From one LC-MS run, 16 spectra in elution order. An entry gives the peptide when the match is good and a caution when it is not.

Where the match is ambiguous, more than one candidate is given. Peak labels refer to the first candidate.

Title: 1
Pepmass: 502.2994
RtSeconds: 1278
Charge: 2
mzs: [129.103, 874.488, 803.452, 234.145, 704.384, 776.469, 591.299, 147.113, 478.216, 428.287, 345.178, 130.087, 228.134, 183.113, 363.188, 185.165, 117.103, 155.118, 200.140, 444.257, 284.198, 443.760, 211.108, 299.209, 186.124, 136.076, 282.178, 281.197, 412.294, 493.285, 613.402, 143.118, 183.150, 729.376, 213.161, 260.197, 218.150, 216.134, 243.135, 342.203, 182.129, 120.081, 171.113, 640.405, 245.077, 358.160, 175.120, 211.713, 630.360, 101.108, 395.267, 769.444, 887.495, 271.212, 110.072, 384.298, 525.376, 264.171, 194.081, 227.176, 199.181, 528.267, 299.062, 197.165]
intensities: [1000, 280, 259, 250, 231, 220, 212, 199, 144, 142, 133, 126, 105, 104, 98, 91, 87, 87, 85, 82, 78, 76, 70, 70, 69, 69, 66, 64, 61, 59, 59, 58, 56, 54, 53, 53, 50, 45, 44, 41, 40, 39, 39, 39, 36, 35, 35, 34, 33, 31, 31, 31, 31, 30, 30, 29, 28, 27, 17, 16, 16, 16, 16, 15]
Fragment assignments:
147.11,y1
234.15,y2
363.19,y3
478.22,y4
591.30,y5
704.38,y6
803.45,y7
874.49,y8
200.14,b2
299.21,b3
412.29,b4
525.38,b5
640.41,b6
769.44,b7
129.10,y1-H2O
130.09,y1-NH3
216.13,y2-H2O
345.18,y3-H2O
182.13,b2-H2O
183.11,b2-NH3
281.20,b3-H2O
282.18,b3-NH3
395.27,b4-NH3
101.11,a1
271.21,a3
384.30,a4
493.29,p-NH3++
143.12,int. AV-CO
171.11,int. AV
185.17,int. VI-CO
199.18,int. II-CO
213.16,int. VI
227.18,int. II
245.08,int. DE
284.20,int. AVI
342.20,int. IID
358.16,int. IDE
Matches: {"KAVIIDESK with an M+1 precursor": "99%"}
Mods: none
Monoisotopic mass: 1001.5757 Da
Bond coverage: 8 of 8

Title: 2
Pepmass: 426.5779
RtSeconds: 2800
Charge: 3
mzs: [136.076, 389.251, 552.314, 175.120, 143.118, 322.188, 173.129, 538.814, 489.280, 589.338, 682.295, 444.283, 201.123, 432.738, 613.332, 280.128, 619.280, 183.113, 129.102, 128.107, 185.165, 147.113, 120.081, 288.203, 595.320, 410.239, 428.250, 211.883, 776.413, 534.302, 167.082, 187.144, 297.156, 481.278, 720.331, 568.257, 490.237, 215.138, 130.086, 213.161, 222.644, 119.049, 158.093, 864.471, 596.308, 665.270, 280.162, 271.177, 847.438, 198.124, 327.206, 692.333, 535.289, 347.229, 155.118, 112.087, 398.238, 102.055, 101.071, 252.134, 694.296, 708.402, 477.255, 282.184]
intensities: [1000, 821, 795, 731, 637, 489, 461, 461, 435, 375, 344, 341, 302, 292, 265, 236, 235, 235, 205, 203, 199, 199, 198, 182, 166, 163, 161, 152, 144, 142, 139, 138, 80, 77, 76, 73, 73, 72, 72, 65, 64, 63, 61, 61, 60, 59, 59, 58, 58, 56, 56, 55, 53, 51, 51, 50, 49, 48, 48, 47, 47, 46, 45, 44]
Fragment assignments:
175.12,y1
288.20,y2
389.25,y3
552.31,y4
428.25,b3
613.33,b5
158.09,y1-NH3
271.18,y2-NH3
534.30,y4-H2O
535.29,y4-NH3
297.16,b2-H2O
410.24,b3-H2O
481.28,b4-H2O
595.32,b5-H2O
596.31,b5-NH3
708.40,b6-H2O
102.06,a1
112.09,imm(R-NH3)
136.08,imm(Y)
Matches: {"EK[+57.0215]IANIYTLR": "40%", "[+57.0215]-EKIANIYTLR": "25%", "E[+57.0215]KIANIYTLR": "10%", "another sequence or form": "25%"}
Positional isomers that this scan does not fully resolve.

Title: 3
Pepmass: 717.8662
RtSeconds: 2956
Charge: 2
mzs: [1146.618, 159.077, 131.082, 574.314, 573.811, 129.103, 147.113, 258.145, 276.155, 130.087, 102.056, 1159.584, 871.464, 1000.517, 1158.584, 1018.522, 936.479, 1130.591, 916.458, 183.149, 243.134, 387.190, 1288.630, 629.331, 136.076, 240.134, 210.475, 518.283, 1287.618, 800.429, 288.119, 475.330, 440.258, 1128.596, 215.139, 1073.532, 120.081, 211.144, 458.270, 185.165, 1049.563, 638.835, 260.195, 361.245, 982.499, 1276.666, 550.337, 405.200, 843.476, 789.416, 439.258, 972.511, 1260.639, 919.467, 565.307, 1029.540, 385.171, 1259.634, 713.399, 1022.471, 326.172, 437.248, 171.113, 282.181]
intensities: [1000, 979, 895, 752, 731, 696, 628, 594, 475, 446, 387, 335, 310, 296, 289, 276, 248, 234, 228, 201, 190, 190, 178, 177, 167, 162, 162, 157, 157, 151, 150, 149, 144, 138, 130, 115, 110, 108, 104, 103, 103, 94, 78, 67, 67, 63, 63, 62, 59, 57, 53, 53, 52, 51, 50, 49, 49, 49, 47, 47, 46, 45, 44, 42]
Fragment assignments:
147.11,y1
276.16,y2
405.20,y3
518.28,y4
789.42,y6
936.48,y7
1049.56,y8
1146.62,y9
573.81,y9++
159.08,b2
288.12,b3
385.17,b4
916.46,b8
1029.54,b9
1158.58,b10
1287.62,b11
129.10,y1-H2O
130.09,y1-NH3
258.15,y2-H2O
387.19,y3-H2O
1128.60,y9-H2O
629.33,y10-H2O++
131.08,a2
1130.59,a10
1259.63,a11
183.15,int. PI-CO
211.14,int. PI
215.14,int. IE-CO
243.13,int. IE
102.06,imm(E)
120.08,imm(F)
574.31,y9++ M+1
1159.58,b10 M+1
1260.64,a11 M+1
1288.63,b11 M+1
Matches: {"SAEPIFRDIEEK with an M+1 precursor": "99%"}
Mods: none
Monoisotopic mass: 1432.7198 Da
Bond coverage: 9 of 11

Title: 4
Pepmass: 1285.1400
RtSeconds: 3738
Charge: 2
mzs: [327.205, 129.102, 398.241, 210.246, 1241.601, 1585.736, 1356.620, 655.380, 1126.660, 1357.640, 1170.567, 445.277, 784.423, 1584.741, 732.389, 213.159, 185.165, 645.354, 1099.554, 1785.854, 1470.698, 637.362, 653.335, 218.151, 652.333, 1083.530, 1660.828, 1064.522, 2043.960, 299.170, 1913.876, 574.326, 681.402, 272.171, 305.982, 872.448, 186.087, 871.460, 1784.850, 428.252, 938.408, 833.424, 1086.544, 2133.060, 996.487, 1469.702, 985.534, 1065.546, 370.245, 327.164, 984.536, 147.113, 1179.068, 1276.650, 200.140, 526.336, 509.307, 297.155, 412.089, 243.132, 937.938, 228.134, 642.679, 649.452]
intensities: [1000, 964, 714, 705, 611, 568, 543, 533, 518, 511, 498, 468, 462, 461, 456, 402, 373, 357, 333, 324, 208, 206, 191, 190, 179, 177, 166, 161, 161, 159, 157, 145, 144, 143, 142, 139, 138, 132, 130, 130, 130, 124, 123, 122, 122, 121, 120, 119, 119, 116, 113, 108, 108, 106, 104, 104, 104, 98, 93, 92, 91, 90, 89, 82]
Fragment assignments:
147.11,y1
218.15,y2
445.28,y4
574.33,y5
645.35,y6
732.39,y7
833.42,y8
996.49,y9
1083.53,y10
1170.57,y11
1241.60,y12
1356.62,y13
1469.70,y14
1584.74,y15
1784.85,y17
1913.88,y18
213.16,b2
327.21,b3
398.24,b4
526.34,b5
655.38,b6
784.42,b7
871.46,b8
984.54,b9
1099.55,b10
129.10,y1-H2O
200.14,y2-H2O
428.25,y4-NH3
509.31,b5-NH3
637.36,b6-H2O
185.17,a2
370.25,a4
186.09,int. NA
228.13,int. IN
299.17,int. INA
985.53,b9 M+1
1470.70,y14 M+1
1585.74,y15 M+1
1785.85,y17 M+1
Matches: {"VINAKEESIDIDASSYTSAENLAK with an M+1 precursor": "99%"}
Mods: none
Monoisotopic mass: 2567.2603 Da
Bond coverage: 21 of 23

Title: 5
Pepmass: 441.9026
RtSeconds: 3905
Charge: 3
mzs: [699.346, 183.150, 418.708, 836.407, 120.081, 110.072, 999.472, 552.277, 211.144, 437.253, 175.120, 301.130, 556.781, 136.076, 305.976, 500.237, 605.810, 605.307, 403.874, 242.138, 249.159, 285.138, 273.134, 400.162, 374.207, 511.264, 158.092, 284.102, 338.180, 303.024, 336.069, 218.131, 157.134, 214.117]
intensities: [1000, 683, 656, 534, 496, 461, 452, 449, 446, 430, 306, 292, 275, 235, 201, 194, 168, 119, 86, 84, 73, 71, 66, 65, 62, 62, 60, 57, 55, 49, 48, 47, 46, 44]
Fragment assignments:
175.12,y1
338.18,y2
437.25,y3
552.28,y4
699.35,y5
836.41,y6
418.71,y6++
999.47,y7
500.24,y7++
556.78,y8++
605.31,y9++
403.87,y9+++
211.14,b2
158.09,y1-NH3
183.15,a2
273.13,int. YH-CO
301.13,int. YH
374.21,int. PLY
400.16,int. HFD
511.26,int. PLYH
110.07,imm(H)
120.08,imm(F)
136.08,imm(Y)
605.81,y9++ M+1
Matches: {"IPLYHFDVYR with an M+1 precursor": "99%"}
Mods: none
Monoisotopic mass: 1321.6819 Da
Bond coverage: 9 of 9

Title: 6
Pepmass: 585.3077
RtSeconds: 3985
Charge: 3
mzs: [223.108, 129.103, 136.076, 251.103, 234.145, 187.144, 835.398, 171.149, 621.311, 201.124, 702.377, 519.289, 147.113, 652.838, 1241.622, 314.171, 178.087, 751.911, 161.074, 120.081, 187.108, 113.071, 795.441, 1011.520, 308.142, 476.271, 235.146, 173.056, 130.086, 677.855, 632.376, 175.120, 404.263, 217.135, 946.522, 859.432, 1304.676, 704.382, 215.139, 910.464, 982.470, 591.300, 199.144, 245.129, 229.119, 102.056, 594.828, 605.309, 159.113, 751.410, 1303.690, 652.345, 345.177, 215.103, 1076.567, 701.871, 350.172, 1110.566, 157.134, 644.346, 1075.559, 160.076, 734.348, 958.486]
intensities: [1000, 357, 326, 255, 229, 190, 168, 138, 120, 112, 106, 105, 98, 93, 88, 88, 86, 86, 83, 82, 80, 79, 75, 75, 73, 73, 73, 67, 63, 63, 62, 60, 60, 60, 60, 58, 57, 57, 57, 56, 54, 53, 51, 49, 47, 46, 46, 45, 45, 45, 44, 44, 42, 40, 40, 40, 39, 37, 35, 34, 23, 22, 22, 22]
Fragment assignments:
147.11,y1
234.15,y2
476.27,y4
591.30,y5
704.38,y6
946.52,y8
1075.56,y9
594.83,y10++
652.35,y11++
701.87,y12++
751.41,y13++
251.10,b2
350.17,b3
129.10,y1-H2O
130.09,y1-NH3
345.18,y3-H2O
223.11,a2
171.15,int. VV-CO
187.11,int. VD-CO
199.14,int. VV
201.12,int. DL-CO
215.10,int. VD
229.12,int. DL
314.17,int. VVD
102.06,imm(E)
136.08,imm(Y)
702.38,y12++ M+1
751.91,y13++ M+1
1076.57,y9 M+1
Matches: {"SYVVDLENKIDIESK with an M+2 precursor": "99%"}
Mods: none
Monoisotopic mass: 1750.8989 Da
Bond coverage: 11 of 14

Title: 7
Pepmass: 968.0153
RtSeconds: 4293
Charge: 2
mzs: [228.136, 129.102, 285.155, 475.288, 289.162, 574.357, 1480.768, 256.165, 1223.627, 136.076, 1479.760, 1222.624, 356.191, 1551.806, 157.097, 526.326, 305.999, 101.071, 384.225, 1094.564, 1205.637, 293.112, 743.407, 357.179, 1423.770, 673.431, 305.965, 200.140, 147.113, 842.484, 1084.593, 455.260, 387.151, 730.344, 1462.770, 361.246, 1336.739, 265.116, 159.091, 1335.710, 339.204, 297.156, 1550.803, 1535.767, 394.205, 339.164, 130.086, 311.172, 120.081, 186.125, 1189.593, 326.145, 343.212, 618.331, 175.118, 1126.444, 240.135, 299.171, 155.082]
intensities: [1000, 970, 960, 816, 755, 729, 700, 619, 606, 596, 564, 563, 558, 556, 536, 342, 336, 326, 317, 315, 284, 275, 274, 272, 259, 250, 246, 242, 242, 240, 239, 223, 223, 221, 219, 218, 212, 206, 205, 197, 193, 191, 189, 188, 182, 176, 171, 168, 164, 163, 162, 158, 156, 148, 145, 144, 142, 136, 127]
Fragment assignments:
147.11,y1
361.25,y3
475.29,y4
574.36,y5
673.43,y6
1094.56,y9
1222.62,y10
1335.71,y11
1479.76,y13
1550.80,y14
157.10,b2
256.17,b3
384.23,b4
455.26,b5
130.09,y1-NH3
129.10,a2
285.16,int. GVQ
299.17,int. VQA
356.19,int. GVQA
387.15,int. QEE
101.07,imm(Q)
136.08,imm(Y)
1223.63,y10 M+1
1480.77,y13 M+1
1551.81,y14 M+1
Matches: {"VGVQAGSIQEEYVVNTLK with an M+1 precursor": "99%"}
Mods: none
Monoisotopic mass: 1933.0157 Da
Bond coverage: 12 of 17

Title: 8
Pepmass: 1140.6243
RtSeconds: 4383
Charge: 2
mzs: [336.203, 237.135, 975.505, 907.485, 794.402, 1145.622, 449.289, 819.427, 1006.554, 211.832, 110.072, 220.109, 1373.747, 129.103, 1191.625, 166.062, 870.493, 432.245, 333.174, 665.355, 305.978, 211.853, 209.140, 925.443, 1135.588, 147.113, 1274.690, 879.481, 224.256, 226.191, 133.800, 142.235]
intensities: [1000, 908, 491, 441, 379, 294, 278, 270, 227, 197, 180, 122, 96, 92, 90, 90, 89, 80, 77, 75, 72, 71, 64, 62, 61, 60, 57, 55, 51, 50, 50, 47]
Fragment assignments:
147.11,y1
333.17,y3
432.25,y4
819.43,y8
975.51,y10
1145.62,y12
237.14,b2
336.20,b3
449.29,b4
665.36,b6
794.40,b7
907.49,b8
1006.55,b9
1191.63,b11
129.10,y1-H2O
209.14,a2
110.07,imm(H)
Matches: {"VHVISEEIVQGIGVGTQTVEGK with an M+1 precursor": "90%"}
Mods: none
Monoisotopic mass: 2278.2169 Da
Bond coverage: 14 of 21

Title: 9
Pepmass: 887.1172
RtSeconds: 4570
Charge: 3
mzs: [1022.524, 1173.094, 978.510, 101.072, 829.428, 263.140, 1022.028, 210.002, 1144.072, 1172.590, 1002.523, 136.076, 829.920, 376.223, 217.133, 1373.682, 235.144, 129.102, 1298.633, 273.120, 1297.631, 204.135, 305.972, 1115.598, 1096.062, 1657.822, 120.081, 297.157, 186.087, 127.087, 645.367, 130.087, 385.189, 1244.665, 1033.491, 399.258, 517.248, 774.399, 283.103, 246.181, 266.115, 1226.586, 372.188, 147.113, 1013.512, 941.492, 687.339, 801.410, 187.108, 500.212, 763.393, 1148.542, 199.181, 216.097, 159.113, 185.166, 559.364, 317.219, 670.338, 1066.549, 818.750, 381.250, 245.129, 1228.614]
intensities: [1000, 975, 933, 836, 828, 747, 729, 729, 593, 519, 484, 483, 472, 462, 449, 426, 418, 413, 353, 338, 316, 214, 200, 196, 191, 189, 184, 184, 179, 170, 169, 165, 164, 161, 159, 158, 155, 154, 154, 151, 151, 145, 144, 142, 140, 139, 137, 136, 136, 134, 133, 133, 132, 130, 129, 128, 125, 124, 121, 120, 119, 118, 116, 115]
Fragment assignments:
147.11,y1
246.18,y2
645.37,y5
774.40,y6
1002.52,y8
1115.60,y9
1244.67,y10
1373.68,y11
687.34,y11++
1657.82,y14
829.43,y14++
978.51,y17++
1022.03,y18++
1144.07,y20++
187.11,b2
372.19,b4
1172.59,b12
129.10,y1-H2O
130.09,y1-NH3
941.49,y16-NH3++
1013.51,y18-NH3++
297.16,b3-H2O
159.11,a2
273.12,int. SQG
101.07,imm(Q)
120.08,imm(F)
1022.52,y18++ M+1
Matches: {"VSQGPFSGQIGNIEEIDLENREVK with an M+1 precursor": "99%"}
Mods: none
Monoisotopic mass: 2657.3297 Da
Bond coverage: 14 of 23

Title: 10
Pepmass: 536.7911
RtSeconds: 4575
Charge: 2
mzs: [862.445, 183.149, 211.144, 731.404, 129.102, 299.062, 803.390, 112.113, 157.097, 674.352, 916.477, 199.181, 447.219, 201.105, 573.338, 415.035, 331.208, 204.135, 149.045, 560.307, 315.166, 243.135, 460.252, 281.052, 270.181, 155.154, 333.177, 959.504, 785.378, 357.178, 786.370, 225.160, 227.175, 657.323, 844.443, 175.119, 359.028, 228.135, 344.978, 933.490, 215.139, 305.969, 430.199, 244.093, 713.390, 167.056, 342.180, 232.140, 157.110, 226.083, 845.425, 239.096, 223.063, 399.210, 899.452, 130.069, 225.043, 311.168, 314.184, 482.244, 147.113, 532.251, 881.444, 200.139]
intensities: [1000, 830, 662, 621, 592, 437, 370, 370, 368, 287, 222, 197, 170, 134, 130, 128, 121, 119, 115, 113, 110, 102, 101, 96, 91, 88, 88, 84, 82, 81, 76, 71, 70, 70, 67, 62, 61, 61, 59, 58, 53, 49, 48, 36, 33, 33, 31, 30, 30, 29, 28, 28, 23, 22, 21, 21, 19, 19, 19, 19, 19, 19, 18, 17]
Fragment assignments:
175.12,y1
232.14,y2
331.21,y3
460.25,y4
573.34,y5
731.40,y7
862.45,y8
933.49,y9
211.14,b2
342.18,b3
399.21,b4
713.39,y7-H2O
844.44,y8-H2O
845.43,y8-NH3
482.24,b5-H2O
112.11,a1
183.15,a2
129.10,int. VG-CO
157.10,int. VG
215.14,int. TL
243.14,int. LE
Matches: {"[+26.0157]-IAMGTLEVGR": "75%", "another sequence or form": "25%"}

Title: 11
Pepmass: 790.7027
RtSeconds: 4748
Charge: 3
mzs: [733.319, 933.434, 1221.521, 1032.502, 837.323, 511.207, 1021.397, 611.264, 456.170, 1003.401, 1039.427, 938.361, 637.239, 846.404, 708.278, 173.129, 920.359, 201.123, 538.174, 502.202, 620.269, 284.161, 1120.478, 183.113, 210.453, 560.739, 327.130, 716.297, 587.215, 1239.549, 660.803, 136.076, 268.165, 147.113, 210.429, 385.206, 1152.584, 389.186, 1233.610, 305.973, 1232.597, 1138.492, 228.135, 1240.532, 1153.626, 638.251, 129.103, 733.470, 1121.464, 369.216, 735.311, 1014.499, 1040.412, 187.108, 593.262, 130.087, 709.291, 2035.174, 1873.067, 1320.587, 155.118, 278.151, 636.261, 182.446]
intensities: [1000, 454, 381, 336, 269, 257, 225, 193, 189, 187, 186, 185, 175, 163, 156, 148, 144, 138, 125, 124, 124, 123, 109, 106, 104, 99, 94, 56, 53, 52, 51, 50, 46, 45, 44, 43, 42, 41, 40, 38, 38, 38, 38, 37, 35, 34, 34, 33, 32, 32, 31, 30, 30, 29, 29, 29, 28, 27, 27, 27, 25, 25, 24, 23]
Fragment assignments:
147.11,y1
278.15,y2
636.26,y5
733.32,y6
846.40,y7
933.43,y8
1032.50,y9
1232.60,y11
538.17,b5
637.24,b6
708.28,b7
837.32,b8
938.36,b9
1039.43,b10
1138.49,b11
1239.55,b12
620.27,b12++
129.10,y1-H2O
130.09,y1-NH3
389.19,y3-H2O
716.30,y6-NH3
1014.50,y9-H2O
920.36,b9-H2O
1021.40,b10-H2O
511.21,b10-H2O++
1120.48,b11-H2O
560.74,b11-H2O++
1221.52,b12-H2O
611.26,b12-H2O++
1320.59,b13-H2O
660.80,b13-H2O++
173.13,int. TV-CO
183.11,int. TV-H2O
187.11,int. VS
201.12,int. TV
327.13,int. PND
456.17,int. PNDE
587.22,int. PNDEM
1233.61,y11 M+1
Matches: {"C[+39.9949]AADHVAETTVTVVSLPNDEMK": "70%", "another sequence or form": "30%"}

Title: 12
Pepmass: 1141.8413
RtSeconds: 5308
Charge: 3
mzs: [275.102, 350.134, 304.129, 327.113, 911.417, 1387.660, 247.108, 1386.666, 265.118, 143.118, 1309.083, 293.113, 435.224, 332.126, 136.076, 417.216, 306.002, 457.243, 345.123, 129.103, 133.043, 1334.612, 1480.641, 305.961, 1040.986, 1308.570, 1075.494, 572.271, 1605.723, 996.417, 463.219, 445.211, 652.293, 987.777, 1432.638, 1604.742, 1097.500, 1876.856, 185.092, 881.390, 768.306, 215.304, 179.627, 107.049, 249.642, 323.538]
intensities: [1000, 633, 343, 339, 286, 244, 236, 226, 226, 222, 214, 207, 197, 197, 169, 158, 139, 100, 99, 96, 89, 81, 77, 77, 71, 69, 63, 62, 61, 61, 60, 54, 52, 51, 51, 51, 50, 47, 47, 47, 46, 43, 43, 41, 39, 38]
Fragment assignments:
457.24,y3
572.27,y4
911.42,y7
1386.67,y11
1604.74,y13
1308.57,y21++
1480.64,y24++
293.11,b2
350.13,b3
463.22,b4
129.10,y1-H2O
275.10,b2-H2O
332.13,b3-H2O
445.21,b4-H2O
265.12,a2
435.22,a4
185.09,int. PS
327.11,int. PSC[+57.0215]-H2O
345.12,int. PSC[+57.0215]
652.29,int. PYYLD
768.31,int. PSC[+57.0215]PYY
133.04,imm(C(cam))
136.08,imm(Y)
1309.08,y21++ M+1
1387.66,y11 M+1
Matches: {"EYGIPSC[+57.0215]PYYLDSC[+57.0215]ISMPSKYPQNDFYK with an M+1 precursor": "90%"}
Mods: carbamidomethylation on C7 and carbamidomethylation on C14
Monoisotopic mass: 3421.4981 Da
Bond coverage: 9 of 27

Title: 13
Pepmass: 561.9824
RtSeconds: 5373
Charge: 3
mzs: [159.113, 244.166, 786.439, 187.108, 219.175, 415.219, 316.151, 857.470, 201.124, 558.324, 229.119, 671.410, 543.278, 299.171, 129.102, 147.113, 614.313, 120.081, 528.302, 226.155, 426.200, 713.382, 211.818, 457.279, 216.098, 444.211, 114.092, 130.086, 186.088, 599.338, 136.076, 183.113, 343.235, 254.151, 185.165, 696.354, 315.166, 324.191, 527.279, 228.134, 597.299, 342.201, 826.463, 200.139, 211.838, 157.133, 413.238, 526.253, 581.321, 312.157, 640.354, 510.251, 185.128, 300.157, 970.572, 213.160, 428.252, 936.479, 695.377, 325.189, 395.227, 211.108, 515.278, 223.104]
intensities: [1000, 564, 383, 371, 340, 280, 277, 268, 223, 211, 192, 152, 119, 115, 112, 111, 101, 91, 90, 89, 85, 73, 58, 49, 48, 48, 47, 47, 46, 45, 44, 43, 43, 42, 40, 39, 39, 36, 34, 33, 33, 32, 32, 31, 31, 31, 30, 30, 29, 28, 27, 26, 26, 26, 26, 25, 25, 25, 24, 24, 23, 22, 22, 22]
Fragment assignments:
147.11,y1
244.17,y2
343.24,y3
457.28,y4
558.32,y5
671.41,y6
786.44,y7
857.47,y8
187.11,b2
316.15,b3
415.22,b4
528.30,b5
599.34,b6
713.38,b7
826.46,b8
129.10,y1-H2O
130.09,y1-NH3
226.16,y2-H2O
695.38,b7-H2O
696.35,b7-NH3
159.11,a2
157.13,int. IA-CO
185.13,int. IA
185.17,int. VI-CO
186.09,int. AN
200.14,int. NL-CO
201.12,int. VE-CO
211.11,int. VE-H2O
213.16,int. VI
216.10,int. TN
228.13,int. NL
229.12,int. VE
299.17,int. IAN
300.16,int. LAD
315.17,int. TNV
324.19,int. EVI-H2O
342.20,int. EVI
413.24,int. EVIA
428.25,int. LTNV
444.21,int. DLTN
Matches: {"SVEVIANLADLTNVPK with an M+1 precursor": "99%"}
Mods: none
Monoisotopic mass: 1681.9251 Da
Bond coverage: 14 of 15

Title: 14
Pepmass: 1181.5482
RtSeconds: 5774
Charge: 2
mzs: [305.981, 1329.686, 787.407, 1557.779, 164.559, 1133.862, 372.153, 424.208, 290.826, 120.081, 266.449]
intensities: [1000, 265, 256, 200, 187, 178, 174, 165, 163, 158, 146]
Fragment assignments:
787.41,y6
1329.69,y11
1557.78,y13
120.08,imm(F)
Matches: {"NGSGMDELLDTLNDVSFDKYK with an M+1 precursor": "50%", "N[+0.9840]GSGMDELLDTLNDVSFDKYK": "5%", "another sequence or form": "45%"}
Either deamidation, or the instrument picked a heavier isotope.

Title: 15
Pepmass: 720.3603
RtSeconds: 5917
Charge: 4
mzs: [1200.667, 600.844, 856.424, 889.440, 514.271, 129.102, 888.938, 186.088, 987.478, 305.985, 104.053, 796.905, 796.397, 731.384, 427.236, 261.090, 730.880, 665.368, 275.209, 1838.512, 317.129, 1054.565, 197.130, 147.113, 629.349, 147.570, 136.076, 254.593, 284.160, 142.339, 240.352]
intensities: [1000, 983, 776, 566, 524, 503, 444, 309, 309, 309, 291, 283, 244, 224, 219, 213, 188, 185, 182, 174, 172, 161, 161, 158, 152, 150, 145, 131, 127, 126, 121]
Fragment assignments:
147.11,y1
275.21,y2
1200.67,y10
600.84,y10++
665.37,y11++
730.88,y12++
796.40,y13++
888.94,y15++
284.16,b3
514.27,b5
856.42,b9
987.48,b10
129.10,y1-H2O
186.09,int. GQ
197.13,int. PV
261.09,int. ME
317.13,int. GQM
427.24,int. PVMV
104.05,imm(M)
731.38,y12++ M+1
796.91,y13++ M+1
889.44,y15++ M+1
Matches: {"SPVMVVADGMIGQMMEPVEFRAPEKK with an M+2 precursor": "90%"}
Mods: none
Monoisotopic mass: 2875.4104 Da
Bond coverage: 11 of 25

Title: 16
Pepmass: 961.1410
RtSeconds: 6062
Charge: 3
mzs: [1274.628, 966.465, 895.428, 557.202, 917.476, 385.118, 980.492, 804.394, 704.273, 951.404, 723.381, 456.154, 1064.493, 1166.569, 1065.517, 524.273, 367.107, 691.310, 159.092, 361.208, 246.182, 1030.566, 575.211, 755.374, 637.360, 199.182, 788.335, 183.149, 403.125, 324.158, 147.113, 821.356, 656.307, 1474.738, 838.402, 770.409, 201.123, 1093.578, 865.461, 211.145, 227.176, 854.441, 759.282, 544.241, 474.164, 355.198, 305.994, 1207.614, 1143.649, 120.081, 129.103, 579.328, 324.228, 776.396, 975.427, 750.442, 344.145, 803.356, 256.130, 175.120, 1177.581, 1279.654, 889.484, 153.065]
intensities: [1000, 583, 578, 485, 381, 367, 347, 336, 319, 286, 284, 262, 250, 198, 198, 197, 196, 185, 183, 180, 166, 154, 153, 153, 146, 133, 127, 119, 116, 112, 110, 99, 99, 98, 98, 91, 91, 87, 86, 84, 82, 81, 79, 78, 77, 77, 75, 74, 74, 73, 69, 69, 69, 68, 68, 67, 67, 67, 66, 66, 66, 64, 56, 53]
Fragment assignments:
147.11,y1
246.18,y2
361.21,y3
524.27,y4
637.36,y5
750.44,y6
865.46,y7
980.49,y8
1093.58,y9
1207.61,y10
227.18,b2
324.23,b3
770.41,b7
917.48,b8
1030.57,b9
1143.65,b10
129.10,y1-H2O
199.18,a2
889.48,a8
324.16,int. PPE
344.15,int. IDD
544.24,int. PPEGY
691.31,int. PPEGYF
120.08,imm(F)
Matches: {"LLPPEGYFIIN[+0.9840]GDDENIDDILYDVK": "75%", "LLPPEGYFIINGDDENIDDILYDVK with an M+1 precursor": "10%"}
Either deamidation, or the instrument picked a heavier isotope.

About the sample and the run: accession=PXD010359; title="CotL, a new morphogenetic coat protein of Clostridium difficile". Sample organism: Clostridioides difficile 630. Spore protein pellets in 8 M urea/100 mM NH4HCO3, sonicated, reduced (TCEP), alkylated (iodoacetamide), digested with Lys-C then trypsin, C18 desalted; nLC-1000 coupled to Q Exactive HF, DDA. The sample: strain: 630; material: spores; extract: total spore proteins, urea 8 M. For digestion, trypsin was used. Mass spectrometer Q Exactive HF, fragmentation HCD.